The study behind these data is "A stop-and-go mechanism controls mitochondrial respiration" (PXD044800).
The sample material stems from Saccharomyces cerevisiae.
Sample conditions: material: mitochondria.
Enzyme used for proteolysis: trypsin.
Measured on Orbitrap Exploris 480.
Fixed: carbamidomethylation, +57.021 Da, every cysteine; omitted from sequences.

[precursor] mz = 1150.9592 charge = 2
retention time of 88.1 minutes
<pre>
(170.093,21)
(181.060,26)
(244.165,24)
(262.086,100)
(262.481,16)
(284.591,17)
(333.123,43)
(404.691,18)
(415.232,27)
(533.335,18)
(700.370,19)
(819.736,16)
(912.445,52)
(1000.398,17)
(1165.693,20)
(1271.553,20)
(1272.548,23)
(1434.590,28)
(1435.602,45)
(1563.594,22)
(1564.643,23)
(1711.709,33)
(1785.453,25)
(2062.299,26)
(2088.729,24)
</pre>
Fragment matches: no ion series assigned
Best hit: unknown
Precursor neutral mass: 2299.904 Da